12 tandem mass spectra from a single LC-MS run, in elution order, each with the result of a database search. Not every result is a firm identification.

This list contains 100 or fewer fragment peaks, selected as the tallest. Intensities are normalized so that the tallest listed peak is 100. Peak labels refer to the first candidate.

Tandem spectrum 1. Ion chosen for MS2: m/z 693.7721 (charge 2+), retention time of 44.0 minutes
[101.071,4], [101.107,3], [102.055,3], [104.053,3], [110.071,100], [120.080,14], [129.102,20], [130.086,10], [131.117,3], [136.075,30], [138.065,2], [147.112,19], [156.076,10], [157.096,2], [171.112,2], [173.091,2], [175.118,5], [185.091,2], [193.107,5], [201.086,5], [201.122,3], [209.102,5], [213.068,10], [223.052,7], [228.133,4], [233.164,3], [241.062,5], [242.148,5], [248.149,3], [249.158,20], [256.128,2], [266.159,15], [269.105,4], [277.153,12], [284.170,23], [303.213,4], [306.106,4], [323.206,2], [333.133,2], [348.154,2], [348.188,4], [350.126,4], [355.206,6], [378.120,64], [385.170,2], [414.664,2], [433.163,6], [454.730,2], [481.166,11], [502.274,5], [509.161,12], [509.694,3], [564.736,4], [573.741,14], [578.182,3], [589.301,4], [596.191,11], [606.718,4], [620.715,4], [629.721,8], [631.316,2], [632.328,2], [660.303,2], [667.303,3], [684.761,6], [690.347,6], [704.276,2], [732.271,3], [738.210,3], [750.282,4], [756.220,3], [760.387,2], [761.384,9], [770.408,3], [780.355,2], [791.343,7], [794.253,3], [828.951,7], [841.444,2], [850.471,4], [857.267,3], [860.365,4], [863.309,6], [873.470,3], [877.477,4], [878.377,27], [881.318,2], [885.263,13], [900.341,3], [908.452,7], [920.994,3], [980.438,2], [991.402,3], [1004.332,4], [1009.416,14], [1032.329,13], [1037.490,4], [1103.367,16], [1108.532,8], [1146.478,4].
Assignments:
- immonium H, 110.071
- b3, 378.120
- y7, 878.377
- y2, 284.170
- y1-H2O, 129.102
- y1, 147.112
- b9, 1103.367
- y2-H2O, 266.159
- y8, 1009.416
- immonium F, 120.080
- y9(2+), 573.741
- b8, 1032.329
- b7, 885.263
- b4, 509.161
- a4, 481.166
- b5, 596.191
- y1-NH3, 130.086
- a2, 213.068
- b2-H2O, 223.052
- y6, 791.343
- y3, 355.206
- prec-H2O(2+), 684.761
- y4, 502.274
- b2, 241.062
- internal-AH, 209.102
- internal-HM, 269.105
- y9, 1146.478
- b10(2+), 620.715
- a8, 1004.332
- y7-H2O, 860.365
- y9-H2O(2+), 564.736
- a3, 350.126
- immonium M, 104.053
- b6, 756.220
- b5-H2O, 578.182
- a7, 857.267
- b6-H2O, 738.210
- immonium K, 101.107
- y8-H2O, 991.402
- immonium E, 102.055
- internal-EFA, 348.154
- y5, 631.316
Match: C(pyrocam)PHMSC(cam)EFAHK
Chance of being right: 75%
Lower-ranked matches: none of these (confidence 25%)

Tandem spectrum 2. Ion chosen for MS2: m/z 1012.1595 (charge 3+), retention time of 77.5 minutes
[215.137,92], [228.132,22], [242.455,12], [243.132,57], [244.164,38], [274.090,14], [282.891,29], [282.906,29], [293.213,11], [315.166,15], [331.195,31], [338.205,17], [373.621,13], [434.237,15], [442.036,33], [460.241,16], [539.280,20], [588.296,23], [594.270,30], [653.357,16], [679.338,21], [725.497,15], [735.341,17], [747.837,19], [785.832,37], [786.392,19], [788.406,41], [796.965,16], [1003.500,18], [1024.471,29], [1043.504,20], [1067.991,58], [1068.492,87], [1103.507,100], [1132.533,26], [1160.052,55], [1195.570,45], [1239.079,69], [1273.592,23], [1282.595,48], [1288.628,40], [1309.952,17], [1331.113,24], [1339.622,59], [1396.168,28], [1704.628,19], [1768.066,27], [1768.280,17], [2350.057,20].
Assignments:
- y21(2+), 1103.507
- a2, 215.137
- y20(2+) iso1, 1068.492
- y24(2+), 1239.079
- y26(2+), 1339.622
- y20(2+), 1067.991
- b2, 243.132
- y22(2+), 1160.052
- y25(2+), 1282.595
- y23(2+), 1195.570
- y7, 788.406
- y12, 1288.628
- y2, 244.164
- y3, 331.195
- y19(2+), 1024.471
- y27(2+), 1396.168
- y10, 1132.533
- y26-NH3(2+), 1331.113
- y25-H2O(2+), 1273.592
- y5, 588.296
- internal-LN, 228.132
- b5-H2O, 539.280
- y9, 1003.500
- b3-H2O, 338.205
- y4, 460.241
- internal-LNS, 315.166
Match: ELLNSSALASTSRDQGDGVESQSLQESPK picked at isotope +1
Chance of being right: 99%
Mods: none
Backbone bonds with an ion: 17 of 28
Source protein: Golgin A2 (GOLGA2, A0A671V0P9)
Protein positions: 745-773
Residues the ladder does not order: E1-L2, T11-D17, G18-V19, S21-Q22, S23-L24, P28-K29

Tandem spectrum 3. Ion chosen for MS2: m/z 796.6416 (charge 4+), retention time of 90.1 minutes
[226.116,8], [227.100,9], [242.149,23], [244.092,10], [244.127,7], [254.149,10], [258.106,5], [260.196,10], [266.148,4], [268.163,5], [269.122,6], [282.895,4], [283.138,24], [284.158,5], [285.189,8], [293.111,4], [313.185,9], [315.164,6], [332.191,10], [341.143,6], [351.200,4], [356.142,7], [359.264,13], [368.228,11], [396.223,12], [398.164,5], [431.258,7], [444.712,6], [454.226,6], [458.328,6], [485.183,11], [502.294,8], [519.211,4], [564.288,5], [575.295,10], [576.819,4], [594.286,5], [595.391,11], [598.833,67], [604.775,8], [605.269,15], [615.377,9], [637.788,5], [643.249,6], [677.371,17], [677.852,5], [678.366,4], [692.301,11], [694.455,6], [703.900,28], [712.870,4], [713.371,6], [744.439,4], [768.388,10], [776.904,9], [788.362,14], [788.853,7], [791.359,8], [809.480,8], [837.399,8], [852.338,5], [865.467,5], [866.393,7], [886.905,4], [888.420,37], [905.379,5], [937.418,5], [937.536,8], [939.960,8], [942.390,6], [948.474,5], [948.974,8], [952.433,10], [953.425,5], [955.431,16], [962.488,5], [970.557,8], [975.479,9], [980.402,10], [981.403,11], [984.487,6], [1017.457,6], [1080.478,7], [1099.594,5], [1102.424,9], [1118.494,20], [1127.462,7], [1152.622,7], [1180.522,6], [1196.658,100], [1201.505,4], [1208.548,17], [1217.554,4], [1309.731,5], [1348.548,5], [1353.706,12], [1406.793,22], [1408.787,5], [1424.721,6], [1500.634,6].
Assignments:
- b3, 242.149
- b11, 1118.494
- b10, 955.431
- y3, 359.264
- y12, 1353.706
- internal-PEEE, 485.183
- y5, 595.391
- y2, 260.196
- y14-NH3(2+), 768.388
- y18-NH3(2+), 975.479
- y14(2+), 776.904
- b4, 313.185
- y17(2+) iso1, 948.974
- y17-NH3(2+), 939.960
- y8, 937.536
- y7, 809.480
- a4, 285.189
- y10, 1152.622
- internal-PEE, 356.142
- b9-H2O, 866.393
- y13, 1424.721
- y6, 694.455
- y13(2+) iso1, 713.371
- internal-PEEESA, 643.249
- y4, 458.328
- internal-AGE, 258.106
- y17(2+), 948.474
- b10-H2O, 937.418
- y10(2+), 576.819
- b12, 1217.554
- y13(2+), 712.870
Match: LGAAPEEESAYVAGER(cit)QASNSQQDVHVVLK
Chance of being right: 85%
Lower-ranked matches: none of these (confidence 15%)
Mods: citrullination on R16
Mass error: -3.4 ppm
Backbone bonds with an ion: 17 of 29
Source protein: NSFL1 cofactor p47 (NSFL1C, A0A671WXW5)
Protein positions: 158-187
Residues the ladder does not order: L1-A3, P5-A10, G14-R16, S19-N20, S21-Q22, L29-K30

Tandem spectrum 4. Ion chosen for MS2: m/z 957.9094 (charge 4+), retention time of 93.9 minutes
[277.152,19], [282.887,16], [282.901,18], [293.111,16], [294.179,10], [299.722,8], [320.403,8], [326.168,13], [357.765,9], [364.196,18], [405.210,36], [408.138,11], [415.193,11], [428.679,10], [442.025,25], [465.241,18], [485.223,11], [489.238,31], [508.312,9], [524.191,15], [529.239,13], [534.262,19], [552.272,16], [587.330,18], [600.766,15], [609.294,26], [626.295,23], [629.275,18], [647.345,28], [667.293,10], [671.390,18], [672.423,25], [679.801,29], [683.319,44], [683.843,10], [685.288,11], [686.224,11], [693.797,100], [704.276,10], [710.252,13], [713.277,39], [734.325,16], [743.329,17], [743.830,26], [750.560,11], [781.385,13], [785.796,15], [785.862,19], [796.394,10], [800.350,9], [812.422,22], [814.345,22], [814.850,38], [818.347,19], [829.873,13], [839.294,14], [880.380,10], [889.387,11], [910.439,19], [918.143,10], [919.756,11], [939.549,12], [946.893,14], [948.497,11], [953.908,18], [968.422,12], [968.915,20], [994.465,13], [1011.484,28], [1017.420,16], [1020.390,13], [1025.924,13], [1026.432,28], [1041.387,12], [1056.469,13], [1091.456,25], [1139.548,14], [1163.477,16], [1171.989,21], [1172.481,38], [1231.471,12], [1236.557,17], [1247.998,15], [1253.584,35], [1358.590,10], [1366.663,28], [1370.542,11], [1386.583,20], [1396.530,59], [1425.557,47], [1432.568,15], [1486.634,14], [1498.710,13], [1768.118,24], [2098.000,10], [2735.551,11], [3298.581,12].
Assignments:
- b13(2+), 693.797
- y6, 683.319
- y19(2+) iso1, 1172.481
- y11, 1253.584
- y4, 489.238
- y12, 1366.663
- y9, 1011.484
- y17(2+) iso1, 1026.432
- b5, 609.294
- b14(2+) iso1, 743.830
- y5, 626.295
- y19(2+), 1171.989
- b13, 1386.583
- y16(2+) iso1, 968.915
- y8, 910.439
- b12(2+), 629.275
- y11-NH3, 1236.557
- b14(2+), 743.329
- y19-NH3(2+), 1163.477
- b14-H2O(2+), 734.325
- y17-NH3(2+), 1017.420
- b11(2+), 600.766
- b17(2+), 946.893
- y10, 1139.548
- y26(2+), 1486.634
- y17(2+), 1025.924
- y9-NH3, 994.465
- b3-NH3, 326.168
- b9, 1056.469
- b21(2+), 1231.471
- y16(2+), 968.422
- internal-YED, 408.138
- b16(2+), 889.387
- b8(2+), 485.223
- b13-NH3(2+), 685.288
- a13, 1358.590
- y7, 796.394
- b16-H2O(2+), 880.380
- b7(2+), 428.679
- y12(2+), 683.843
Match: KVDEHC(cam)SLSGSGEVYEDYDC(cam)MLNQTNIGHNNNK picked at isotope +1
Chance of being right: 85%
Lower-ranked matches: none of these (confidence 15%)
Mods: carbamidomethylation on C6 and carbamidomethylation on C20
Backbone bonds with an ion: 19 of 32
Source protein: Poly [ADP-ribose] polymerase (PARP3, A0A671UE98)
Protein positions: 64-96
Residues the ladder does not order: K1-H5, C6-S7, G10-S11, Y15-E16, Y18-M21, N30-K33

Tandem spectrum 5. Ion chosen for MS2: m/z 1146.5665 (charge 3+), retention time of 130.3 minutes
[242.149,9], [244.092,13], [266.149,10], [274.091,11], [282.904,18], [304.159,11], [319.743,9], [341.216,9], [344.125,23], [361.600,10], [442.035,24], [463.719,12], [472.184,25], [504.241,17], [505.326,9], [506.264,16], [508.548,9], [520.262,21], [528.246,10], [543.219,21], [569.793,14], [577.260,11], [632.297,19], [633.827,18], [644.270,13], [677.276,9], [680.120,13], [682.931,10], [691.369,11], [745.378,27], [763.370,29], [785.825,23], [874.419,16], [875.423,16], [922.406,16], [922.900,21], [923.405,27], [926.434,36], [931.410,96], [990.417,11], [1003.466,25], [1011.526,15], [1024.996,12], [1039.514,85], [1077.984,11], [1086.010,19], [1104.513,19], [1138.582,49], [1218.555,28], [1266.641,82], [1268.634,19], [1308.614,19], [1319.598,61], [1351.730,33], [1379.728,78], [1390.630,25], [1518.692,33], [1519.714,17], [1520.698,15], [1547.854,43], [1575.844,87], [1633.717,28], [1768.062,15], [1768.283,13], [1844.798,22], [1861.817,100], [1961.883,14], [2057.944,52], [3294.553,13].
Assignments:
- y16, 1861.817
- y16(2+), 931.410
- b13, 1575.844
- b8, 1039.514
- b10, 1266.641
- b11, 1379.728
- y11, 1319.598
- y18, 2057.944
- b9, 1138.582
- a13, 1547.854
- b7, 926.434
- a11, 1351.730
- y13, 1518.692
- b6, 763.370
- y14, 1633.717
- y10, 1218.555
- y6, 745.378
- y16-NH3(2+) iso1, 923.405
- y8, 1003.466
- internal-PMDQ, 472.184
- y12, 1390.630
- internal-PMD, 344.125
- y16-NH3, 1844.798
- internal-PMDQA, 543.219
- b8(2+), 520.262
- y16-NH3(2+), 922.900
- y5, 632.297
- y9, 1104.513
- y19(2+), 1086.010
- b10(2+), 633.827
- y4, 504.241
- y7 iso1, 875.423
- y16-H2O(2+), 922.406
- y7, 874.419
- a8, 1011.526
- b9(2+), 569.793
- internal-PMDQAT, 644.270
- internal-DQ, 244.092
- b7(2+), 463.719
- y2, 304.159
- internal-QL, 242.149
- internal-IVQ, 341.216
Match: YTQRVDYIVQLPVPMDQATNTEELQEAER picked at isotope +1
Chance of being right: 99%
Mods: none
Backbone bonds with an ion: 19 of 28
Source protein: Ubiquitin carboxyl-terminal hydrolase (USP5, A0A671YHY2)
Protein positions: 481-509
Residues the ladder does not order: Y1-D6, P12-V13, P14-M15, E26-A27, E28-R29

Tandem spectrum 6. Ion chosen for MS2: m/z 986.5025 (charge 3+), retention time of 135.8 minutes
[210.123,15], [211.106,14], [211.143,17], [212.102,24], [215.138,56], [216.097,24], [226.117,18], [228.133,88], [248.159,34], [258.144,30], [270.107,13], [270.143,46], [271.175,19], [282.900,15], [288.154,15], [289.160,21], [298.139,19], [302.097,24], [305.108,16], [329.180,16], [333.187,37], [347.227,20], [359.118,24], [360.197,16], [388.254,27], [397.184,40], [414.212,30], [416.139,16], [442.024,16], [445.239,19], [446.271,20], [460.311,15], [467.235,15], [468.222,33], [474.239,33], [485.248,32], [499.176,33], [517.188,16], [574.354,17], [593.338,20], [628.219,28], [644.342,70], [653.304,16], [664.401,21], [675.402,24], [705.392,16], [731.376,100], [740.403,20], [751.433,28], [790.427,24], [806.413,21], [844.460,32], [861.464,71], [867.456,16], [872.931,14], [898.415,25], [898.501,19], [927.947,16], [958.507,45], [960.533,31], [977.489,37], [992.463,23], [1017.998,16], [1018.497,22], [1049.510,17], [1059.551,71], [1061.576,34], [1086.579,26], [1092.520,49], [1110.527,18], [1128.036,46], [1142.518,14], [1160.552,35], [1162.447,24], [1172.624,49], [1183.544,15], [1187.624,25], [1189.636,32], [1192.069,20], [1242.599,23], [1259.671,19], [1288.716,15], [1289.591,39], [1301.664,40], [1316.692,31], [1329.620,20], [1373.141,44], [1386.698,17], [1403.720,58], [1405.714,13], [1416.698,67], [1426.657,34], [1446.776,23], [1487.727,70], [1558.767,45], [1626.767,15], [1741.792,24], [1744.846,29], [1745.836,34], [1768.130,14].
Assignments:
- y7, 731.376
- y10, 1059.551
- y6, 644.342
- y14, 1403.720
- b10-NH3, 1092.520
- y11, 1172.624
- b3-H2O, 270.143
- y9, 958.507
- y4, 474.239
- y8, 844.460
- y13, 1316.692
- internal-LSG, 258.144
- y2, 289.160
- y12, 1259.671
- y14-NH3, 1386.698
- internal-TNL, 329.180
- y3, 360.197
- b3, 288.154
Match: SSLRSSYTNLDTNLSGSLTNLSGLNANR picked at isotope +2
Chance of being right: 80%
Lower-ranked matches: SSLRSSYTN(deam)LDTNLSGSLTNLSGLNANR picked at isotope +1 (confidence 5%)
Either deamidation, or the instrument picked a heavier isotope.
Source protein: Envoplakin-like (LOC115575925, A0A671U1Y1)
Protein positions: 1803-1830

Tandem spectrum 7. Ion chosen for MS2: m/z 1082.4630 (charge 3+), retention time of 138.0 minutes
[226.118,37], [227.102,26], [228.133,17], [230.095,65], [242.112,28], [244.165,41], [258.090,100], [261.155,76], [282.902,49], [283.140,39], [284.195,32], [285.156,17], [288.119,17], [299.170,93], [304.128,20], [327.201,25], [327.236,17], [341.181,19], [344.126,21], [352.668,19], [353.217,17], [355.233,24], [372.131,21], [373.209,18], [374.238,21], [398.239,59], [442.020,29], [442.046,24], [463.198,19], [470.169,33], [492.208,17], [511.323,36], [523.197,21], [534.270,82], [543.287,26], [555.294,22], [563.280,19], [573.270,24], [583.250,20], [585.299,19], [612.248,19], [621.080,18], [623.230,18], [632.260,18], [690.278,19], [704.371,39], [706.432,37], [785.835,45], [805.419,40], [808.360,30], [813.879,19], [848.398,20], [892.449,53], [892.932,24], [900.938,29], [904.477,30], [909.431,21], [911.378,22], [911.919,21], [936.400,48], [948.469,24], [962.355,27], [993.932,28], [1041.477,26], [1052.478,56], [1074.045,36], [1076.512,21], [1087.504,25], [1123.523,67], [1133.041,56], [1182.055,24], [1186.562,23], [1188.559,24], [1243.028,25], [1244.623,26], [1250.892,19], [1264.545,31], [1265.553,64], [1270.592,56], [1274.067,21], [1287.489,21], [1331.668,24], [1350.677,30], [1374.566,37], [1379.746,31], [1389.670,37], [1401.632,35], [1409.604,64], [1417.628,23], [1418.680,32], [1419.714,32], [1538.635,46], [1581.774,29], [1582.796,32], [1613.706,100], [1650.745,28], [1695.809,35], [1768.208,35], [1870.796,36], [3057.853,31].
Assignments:
- y14, 1613.706
- y4, 534.270
- y2, 261.155
- y10, 1123.523
- y11, 1270.592
- y9, 1052.478
- y8, 892.449
- y7, 805.419
- internal-PAN, 283.140
- y6, 704.371
- y16, 1870.796
- y12, 1401.632
- internal-PC(cam)PD, 470.169
- y22-NH3(2+), 1243.028
- y3, 374.238
- internal-PDM, 344.126
- internal-NPC(cam), 372.131
- internal-SAE, 288.119
- b5, 492.208
Match: GFSAEYSAYDPANPC(cam)PDMFAC(cam)STGIC(cam)INK picked at isotope +2
Chance of being right: 80%
Lower-ranked matches: GFSAEYSAYDPAN(deam)PC(cam)PDMFAC(cam)STGIC(cam)INK picked at isotope +1 (confidence 5%)
Either deamidation, or the instrument picked a heavier isotope.
Source protein: ST14 transmembrane serine protease matriptase (st14, A0A671TUD1)
Protein positions: 431-459

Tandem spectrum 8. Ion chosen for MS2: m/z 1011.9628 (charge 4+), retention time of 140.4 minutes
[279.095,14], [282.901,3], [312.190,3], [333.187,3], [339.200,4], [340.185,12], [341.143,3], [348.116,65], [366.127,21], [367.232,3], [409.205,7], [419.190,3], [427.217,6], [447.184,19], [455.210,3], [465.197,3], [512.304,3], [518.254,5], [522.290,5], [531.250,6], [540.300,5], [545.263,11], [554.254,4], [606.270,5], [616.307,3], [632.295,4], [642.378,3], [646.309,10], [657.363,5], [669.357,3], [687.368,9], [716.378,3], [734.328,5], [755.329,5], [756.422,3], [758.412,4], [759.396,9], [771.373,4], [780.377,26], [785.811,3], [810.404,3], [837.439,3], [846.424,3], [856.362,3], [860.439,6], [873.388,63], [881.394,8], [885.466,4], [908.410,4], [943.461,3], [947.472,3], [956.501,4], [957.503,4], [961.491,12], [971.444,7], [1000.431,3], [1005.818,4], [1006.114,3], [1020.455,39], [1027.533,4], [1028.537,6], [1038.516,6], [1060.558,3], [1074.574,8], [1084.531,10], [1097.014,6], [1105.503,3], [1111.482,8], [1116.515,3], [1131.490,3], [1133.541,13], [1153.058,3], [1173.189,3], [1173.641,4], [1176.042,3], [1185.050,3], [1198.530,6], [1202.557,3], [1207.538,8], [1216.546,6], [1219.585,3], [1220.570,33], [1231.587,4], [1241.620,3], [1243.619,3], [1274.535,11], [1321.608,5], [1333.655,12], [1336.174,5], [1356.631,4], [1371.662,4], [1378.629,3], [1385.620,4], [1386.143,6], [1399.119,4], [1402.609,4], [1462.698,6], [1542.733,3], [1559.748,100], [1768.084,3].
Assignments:
- y10, 1274.535
- b11, 1084.531
- y9, 1111.482
- b23-H2O(2+), 1207.538
- y7, 881.394
- b10, 971.444
- b23(2+), 1216.546
- b25(2+), 1321.608
- y6, 734.328
- y5, 606.270
- b14(2+), 755.329
- y11, 1402.609
- b26(2+), 1385.620
- b12, 1231.587
- b13, 1378.629
- b12(2+), 616.307
Match: ATQDERGAAAIFM(ox)MQLDDHLGGSPIQYTEFQNEESK picked at isotope +1
Chance of being right: 85%
Lower-ranked matches: none of these (confidence 15%)
Mods: oxidation on M13
Backbone bonds with an ion: 12 of 35
Source protein: Scinderin like a (scinla, A0A671V506)
Protein positions: 65-100
Residues the ladder does not order: A1-A10, Q15-S23, P24-I25, T28-E29, N32-K36

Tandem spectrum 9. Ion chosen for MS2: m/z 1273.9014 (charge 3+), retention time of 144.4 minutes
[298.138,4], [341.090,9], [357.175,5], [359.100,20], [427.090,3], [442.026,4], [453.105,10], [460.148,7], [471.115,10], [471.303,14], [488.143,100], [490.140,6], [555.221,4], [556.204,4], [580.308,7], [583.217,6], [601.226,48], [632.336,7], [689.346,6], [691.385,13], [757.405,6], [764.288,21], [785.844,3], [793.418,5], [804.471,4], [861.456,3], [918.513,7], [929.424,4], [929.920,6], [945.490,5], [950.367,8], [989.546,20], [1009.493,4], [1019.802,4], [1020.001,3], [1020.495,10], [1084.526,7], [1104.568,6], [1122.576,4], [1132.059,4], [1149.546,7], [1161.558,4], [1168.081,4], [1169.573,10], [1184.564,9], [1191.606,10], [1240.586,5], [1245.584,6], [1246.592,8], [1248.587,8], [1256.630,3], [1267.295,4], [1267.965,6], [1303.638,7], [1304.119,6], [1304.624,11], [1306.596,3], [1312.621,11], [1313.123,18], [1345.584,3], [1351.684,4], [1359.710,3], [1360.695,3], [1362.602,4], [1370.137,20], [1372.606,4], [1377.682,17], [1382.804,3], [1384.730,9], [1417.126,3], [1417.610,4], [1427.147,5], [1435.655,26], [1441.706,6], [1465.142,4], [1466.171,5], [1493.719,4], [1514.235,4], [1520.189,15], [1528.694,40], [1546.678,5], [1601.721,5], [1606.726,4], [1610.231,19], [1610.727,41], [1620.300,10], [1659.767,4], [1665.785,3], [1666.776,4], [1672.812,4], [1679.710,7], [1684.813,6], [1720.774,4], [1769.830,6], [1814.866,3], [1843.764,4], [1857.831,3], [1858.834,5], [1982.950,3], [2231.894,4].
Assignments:
- b4, 488.143
- b5, 601.226
- y26(2+) iso1, 1610.727
- y25(2+), 1528.694
- y24(2+), 1435.655
- b6, 764.288
- b3, 359.100
- y9, 989.546
- y23(2+), 1370.137
- y26(2+), 1610.231
- y22(2+) iso1, 1313.123
- y12, 1377.682
- y25-NH3(2+), 1520.189
- y4, 471.303
- y6, 691.385
- y22-NH3(2+) iso1, 1304.624
- y22(2+), 1312.621
- b4-NH3, 471.115
- y11, 1191.606
- y20(2+), 1184.564
- b3-H2O, 341.090
- b7, 950.367
- y21(2+), 1248.587
- y18(2+), 1084.526
- y8, 918.513
- a4, 460.148
- y12(2+), 689.346
- y10, 1104.568
- b5-H2O, 583.217
- y22-NH3(2+), 1304.119
- y15, 1769.830
- y26-NH3(2+), 1601.721
- internal-NEL, 357.175
- y24-NH3(2+), 1427.147
- y7, 804.471
- y27(2+), 1666.776
- y17(2+), 1020.001
Match: C(pyrocam)TNELYWMDQQAEERLNYDWSDANLGYPARK
Chance of being right: 65%
Lower-ranked matches: none of these (confidence 35%)

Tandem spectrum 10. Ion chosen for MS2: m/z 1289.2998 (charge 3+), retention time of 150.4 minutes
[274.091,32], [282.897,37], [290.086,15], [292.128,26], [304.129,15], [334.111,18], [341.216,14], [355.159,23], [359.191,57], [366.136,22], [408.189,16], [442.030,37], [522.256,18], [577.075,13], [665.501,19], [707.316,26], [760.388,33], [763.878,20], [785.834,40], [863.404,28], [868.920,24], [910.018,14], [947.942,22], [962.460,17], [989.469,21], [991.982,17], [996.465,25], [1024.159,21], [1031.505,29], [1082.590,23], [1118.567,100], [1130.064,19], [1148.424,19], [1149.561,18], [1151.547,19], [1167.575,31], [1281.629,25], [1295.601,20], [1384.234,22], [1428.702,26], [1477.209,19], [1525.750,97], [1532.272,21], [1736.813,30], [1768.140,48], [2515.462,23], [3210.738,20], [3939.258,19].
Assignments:
- y10, 1118.567
- y13, 1525.750
- y3, 359.191
- y12, 1428.702
- y11, 1281.629
- y4, 522.256
- internal-PFY, 408.189
Match: VLGWMDQITGHGFTGTYQLSFPFYPSPTTLYPDK picked at isotope +1
Chance of being right: 60%
Lower-ranked matches: none of these (confidence 40%)

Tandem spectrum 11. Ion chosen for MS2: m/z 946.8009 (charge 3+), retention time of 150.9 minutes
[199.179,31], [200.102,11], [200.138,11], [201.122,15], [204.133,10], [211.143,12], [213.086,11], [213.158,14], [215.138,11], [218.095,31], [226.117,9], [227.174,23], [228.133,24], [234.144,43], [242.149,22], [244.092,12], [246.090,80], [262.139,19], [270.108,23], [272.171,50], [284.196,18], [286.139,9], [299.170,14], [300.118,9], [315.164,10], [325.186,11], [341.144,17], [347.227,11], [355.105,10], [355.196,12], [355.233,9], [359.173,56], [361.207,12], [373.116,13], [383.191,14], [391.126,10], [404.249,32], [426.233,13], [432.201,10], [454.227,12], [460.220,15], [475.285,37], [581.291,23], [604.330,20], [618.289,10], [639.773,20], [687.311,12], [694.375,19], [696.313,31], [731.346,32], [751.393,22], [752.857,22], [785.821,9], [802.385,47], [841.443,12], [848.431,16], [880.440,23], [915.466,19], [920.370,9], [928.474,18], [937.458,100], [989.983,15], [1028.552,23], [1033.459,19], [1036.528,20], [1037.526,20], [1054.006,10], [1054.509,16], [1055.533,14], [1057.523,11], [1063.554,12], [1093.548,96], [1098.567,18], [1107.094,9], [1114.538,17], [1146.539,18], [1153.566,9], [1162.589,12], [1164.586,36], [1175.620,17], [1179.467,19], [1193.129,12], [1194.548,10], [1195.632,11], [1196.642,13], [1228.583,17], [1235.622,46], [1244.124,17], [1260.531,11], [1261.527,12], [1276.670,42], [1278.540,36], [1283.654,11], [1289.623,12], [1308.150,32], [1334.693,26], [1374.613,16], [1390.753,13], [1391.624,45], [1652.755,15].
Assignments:
- b2, 246.090
- a2, 218.095
- y5, 581.291
- y6, 694.375
- y2, 262.139
- y8, 928.474
- y11, 1228.583
- y10, 1114.538
- y12-NH3, 1374.613
- b9-NH3, 1054.509
- y15, 1652.755
- y7, 841.443
- y3, 361.207
- y9, 1057.523
Match: MNP(ox)LWNTVVIGGFYNGESFLGYVDK picked at isotope +2
Chance of being right: 55%
Lower-ranked matches: MNPLW(ox)NTVVIGGFYNGESFLGYVDK picked at isotope +2 (confidence 35%); M(ox)NPLWNTVVIGGFYNGESFLGYVDK picked at isotope +2 (confidence 5%)
The doubt is over which residue is modified.

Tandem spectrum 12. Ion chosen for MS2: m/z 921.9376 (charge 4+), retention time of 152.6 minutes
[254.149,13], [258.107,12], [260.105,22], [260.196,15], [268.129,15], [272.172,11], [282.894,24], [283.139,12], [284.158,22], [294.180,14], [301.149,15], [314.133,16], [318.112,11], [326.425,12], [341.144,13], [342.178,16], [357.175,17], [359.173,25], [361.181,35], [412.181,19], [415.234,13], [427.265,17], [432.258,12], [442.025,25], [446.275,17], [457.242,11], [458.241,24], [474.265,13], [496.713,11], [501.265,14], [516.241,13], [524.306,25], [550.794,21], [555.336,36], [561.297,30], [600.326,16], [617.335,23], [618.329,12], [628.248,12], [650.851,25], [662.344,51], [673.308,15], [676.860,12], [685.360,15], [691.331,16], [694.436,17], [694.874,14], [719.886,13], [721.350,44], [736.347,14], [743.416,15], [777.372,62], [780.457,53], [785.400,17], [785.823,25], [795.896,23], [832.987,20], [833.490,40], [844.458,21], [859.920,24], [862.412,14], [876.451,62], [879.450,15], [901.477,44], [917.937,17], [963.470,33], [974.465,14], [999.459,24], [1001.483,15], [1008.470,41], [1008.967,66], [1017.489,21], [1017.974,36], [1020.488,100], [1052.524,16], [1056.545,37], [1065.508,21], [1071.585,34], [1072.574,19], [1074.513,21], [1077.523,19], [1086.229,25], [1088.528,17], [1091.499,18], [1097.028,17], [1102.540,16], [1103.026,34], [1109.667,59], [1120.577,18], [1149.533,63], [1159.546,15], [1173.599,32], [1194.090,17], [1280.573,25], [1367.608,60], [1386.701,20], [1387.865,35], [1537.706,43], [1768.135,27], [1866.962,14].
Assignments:
- y10, 1020.488
- b21-H2O(2+), 1008.967
- y11, 1149.533
- y8, 876.451
- y7, 777.372
- y13, 1367.608
- y6, 662.344
- y15, 1537.706
- b31(3+), 1008.470
- b21(2+), 1017.974
- y3, 361.181
- b23(2+), 1103.026
- y9, 963.470
- y5, 561.297
- y12, 1280.573
- b13(2+), 650.851
- b17(2+), 859.920
- b22(2+), 1074.513
- b11(2+), 550.794
- b22-H2O(2+), 1065.508
- y19-NH3(2+), 917.937
- b12(2+), 600.326
- b24(2+), 1159.546
- b14-H2O(2+), 685.360
- b20(2+), 974.465
- b8(2+), 415.234
- y4, 474.265
- y4-NH3, 457.242
- internal-MEG, 318.112
Match: HITIGGLHAAEVTSSDEN(deam)GGSIGLSMEGSVDTSLGER
Chance of being right: 90%
Mods: deamidation on N18
Mass error: -0.2 ppm
Backbone bonds with an ion: 20 of 36
Source protein: AHNAK nucleoprotein (AHNAK, A0A671VWS5)
Protein positions: 255-291
Residues the ladder does not order: H1-H8, A9-E11, S14-E17, N18-G20, G35-R37

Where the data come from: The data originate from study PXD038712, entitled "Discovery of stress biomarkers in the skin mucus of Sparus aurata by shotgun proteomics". The sample originates from Sparus aurata. Digestion was done with trypsin. Instrument: Q Exactive.